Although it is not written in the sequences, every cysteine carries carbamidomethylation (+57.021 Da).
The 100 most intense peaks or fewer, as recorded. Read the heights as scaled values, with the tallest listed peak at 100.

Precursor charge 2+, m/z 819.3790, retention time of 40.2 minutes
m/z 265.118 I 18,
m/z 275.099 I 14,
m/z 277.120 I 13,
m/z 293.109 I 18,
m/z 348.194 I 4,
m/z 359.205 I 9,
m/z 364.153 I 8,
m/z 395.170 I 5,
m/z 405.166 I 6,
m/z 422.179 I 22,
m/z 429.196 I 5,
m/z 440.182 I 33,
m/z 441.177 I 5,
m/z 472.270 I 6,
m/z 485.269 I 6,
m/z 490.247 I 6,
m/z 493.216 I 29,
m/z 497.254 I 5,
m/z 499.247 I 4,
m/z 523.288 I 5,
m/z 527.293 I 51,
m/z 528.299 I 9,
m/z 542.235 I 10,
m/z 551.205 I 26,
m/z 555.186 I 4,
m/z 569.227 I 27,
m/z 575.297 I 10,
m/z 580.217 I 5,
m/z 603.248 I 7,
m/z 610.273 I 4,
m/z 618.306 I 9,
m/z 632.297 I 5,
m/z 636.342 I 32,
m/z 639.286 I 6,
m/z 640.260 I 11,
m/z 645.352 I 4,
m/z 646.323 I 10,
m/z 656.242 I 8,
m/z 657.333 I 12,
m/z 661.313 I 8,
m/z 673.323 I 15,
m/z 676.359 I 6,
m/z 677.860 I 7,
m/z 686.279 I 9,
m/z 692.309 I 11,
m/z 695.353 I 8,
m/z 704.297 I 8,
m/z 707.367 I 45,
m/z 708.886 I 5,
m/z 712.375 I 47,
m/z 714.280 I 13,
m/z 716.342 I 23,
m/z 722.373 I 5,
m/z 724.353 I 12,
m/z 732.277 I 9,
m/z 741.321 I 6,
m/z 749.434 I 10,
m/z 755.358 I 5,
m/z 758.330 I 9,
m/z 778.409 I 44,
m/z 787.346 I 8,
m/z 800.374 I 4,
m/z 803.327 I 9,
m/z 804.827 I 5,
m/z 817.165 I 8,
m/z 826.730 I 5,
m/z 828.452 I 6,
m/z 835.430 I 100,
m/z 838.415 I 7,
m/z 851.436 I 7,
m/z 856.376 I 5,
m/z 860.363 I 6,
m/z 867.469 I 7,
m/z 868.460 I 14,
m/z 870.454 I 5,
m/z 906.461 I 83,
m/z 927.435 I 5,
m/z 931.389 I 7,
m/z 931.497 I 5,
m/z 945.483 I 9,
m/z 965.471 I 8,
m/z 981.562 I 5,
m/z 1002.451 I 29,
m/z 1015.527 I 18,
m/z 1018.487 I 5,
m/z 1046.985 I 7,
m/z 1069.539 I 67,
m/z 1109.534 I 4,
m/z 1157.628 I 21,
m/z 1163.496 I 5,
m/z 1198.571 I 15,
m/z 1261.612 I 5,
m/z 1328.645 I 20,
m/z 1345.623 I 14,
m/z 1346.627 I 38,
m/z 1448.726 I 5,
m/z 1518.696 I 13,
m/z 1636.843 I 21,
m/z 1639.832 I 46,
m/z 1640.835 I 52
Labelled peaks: 636.342 (y6), 707.367 (y7), 778.409 (y8), 835.430 (y9), 906.461 (y10), 1069.539 (y11), 1198.571 (y12), 1345.623 (y13), 673.323 (y13²⁺), 293.109 (b2), 440.182 (b3), 569.227 (b4), 732.277 (b5), 803.327 (b6), 860.363 (b7), 931.389 (b8), 275.099 (b2-H2O), 422.179 (b3-H2O), 551.205 (b4-H2O), 714.280 (b5-H2O), 265.118 (a2), 704.297 (a5), 277.120 (int FE), 364.153 (int EYA), 603.248 (int YFEY)
Leading candidate: EYFEYAGAAGGFIDK, secure
Chemical formula: C77H104N16O24
Theoretical neutral mass: 1636.7409 Da
Precursor error: +1.5 ppm
Explained intensity: 44%
Protein match: dTDP-Rha--alpha-D-GlcNAc-pyrophosphate polyprenol alpha-3-L-rhamnosyltransferase (BKM63_17740, A0A1J7BQ36)
Protein positions: 123-137
Organism: Flavobacterium johnsoniae
Neutral mass: 1636.743 Da
Order taken from the database: E1-Y2, G10-K15

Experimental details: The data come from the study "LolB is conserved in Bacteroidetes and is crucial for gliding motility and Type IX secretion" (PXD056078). Source organism: Flavobacterium johnsoniae. The protease here was trypsin. Instrument for these spectra: timsTOF Pro.